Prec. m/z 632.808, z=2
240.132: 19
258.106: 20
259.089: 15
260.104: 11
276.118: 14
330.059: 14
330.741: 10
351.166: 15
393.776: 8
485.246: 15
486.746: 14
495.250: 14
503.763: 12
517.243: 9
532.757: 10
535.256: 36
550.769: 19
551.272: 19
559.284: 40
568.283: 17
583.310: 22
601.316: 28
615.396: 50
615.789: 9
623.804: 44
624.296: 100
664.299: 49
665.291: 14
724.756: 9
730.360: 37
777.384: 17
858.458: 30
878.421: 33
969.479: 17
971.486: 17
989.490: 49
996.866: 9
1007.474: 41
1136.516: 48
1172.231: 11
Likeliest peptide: KEETIEKMQE
How sure: 99%
PTMs: none | Formula: C52H89N13O21S | Calculated mass: 1263.6017 Da | Backbone bonds with an ion: 9 of 9 | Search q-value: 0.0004 | Protein: Large ribosomal subunit protein uL24 (RPL26, P61254) | Position in protein: 136-145 | Precursor neutral mass: 1263.601 Da | Order not fixed by the main ion series: none
Assignments:
mz,ion
276.118,y2+ +QE
535.256,y4+ +KM
664.299,y5+ +E
777.384,y6+ +I
878.421,y7+ +T
1007.474,y8+ +E
1136.516,y9+ +E
601.316,b5+
730.360,b6+ +E
858.458,b7+ +K
989.490,b8+ +M
495.250,b8++
559.284,b9++ +Q
258.106,y2-H2O+
259.089,y2-NH3+
517.243,y4-H2O+
240.132,b2-H2O+
583.310,b5-H2O+
971.486,b8-H2O+
486.746,b8-NH3++
550.769,b9-NH3++
623.804,precursor-H2O++
624.296,precursor-NH3++
260.104,internal MQ
551.272,b9-NH3++ M+1

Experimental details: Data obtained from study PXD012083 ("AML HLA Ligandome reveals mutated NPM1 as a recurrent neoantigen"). The sample derives from Homo sapiens. The sample: material: peripheral blood mononuclear cells; clinical group: acute myeloid leukemia; extract: HLA-bound peptides (immunoprecipitation). Sample preparation did not include digestion with a protease. Which fragmentation method? CID.